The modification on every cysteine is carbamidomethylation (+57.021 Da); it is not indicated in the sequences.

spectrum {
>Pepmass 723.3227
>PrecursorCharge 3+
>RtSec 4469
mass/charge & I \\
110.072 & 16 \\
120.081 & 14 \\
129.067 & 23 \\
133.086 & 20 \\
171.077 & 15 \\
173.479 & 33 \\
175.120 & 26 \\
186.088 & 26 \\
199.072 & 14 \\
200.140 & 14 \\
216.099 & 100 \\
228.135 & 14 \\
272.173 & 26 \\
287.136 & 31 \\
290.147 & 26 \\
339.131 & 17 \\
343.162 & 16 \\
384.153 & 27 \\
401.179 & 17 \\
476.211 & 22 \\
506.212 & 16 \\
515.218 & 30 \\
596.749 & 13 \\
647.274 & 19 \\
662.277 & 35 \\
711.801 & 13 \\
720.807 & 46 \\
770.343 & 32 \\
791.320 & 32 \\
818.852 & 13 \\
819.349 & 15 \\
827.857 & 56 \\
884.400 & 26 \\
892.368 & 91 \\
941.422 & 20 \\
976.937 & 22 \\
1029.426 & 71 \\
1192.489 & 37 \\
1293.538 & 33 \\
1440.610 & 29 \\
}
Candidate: TNANIDVFTYHTEGEGEDR
Reliability: confident, 99%
Molecular formula: C91H134N26O36; Theoretical neutral mass: 2166.9454 Da; Bonds covered: 15 of 18; Protein match: Ribosome hibernation promoting factor (yfiA, Q72BK6); Protein positions: 103-121; Protein's organism: Nitratidesulfovibrio vulgaris; Observed mass: 2166.946 Da; Order not shown by the fragments: T1-N2, G14-E15, G16-E17
Identified fragments: 216.10 b2, 892.37 y8, 1029.43 y9, 827.86 y14++, 720.81 y12++, 1192.49 y10, 662.28 y6, 1293.54 y11, 791.32 y7, 770.34 y13++, 287.14 b3, 515.22 y9++, 1440.61 y12, 384.15 b4-NH3, 884.40 y15++, 175.12 y1, 290.15 y2, 186.09 int. NA, 476.21 y4, 976.94 y17++, 941.42 y16++, 647.27 y11++, 401.18 b4, 506.21 y9-H2O++, 110.07 immonium H, 343.16 int. NID, 819.35 y14-NH3++, 199.07 b2-NH3, 228.14 int. NI, 200.14 int. NI-CO, 120.08 immonium F, 818.85 y14-H2O++, 711.80 y12-H2O++, 596.75 y10++

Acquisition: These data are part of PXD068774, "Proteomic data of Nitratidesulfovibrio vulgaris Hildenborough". Species of origin: Nitratidesulfovibrio vulgaris str. Hildenborough. Sample details: strain: Hildenborough DSM 644; material: whole cell pellet; treatment: no sulfamethoxazole; dose: 0 µM; medium: hydrogen, acetate, sulfate; time: day 31, late stationary phase; extract: tryptic digest of crude extract. The digest was prepared with trypsin. Note that the data were acquired on Orbitrap Fusion with HCD fragmentation.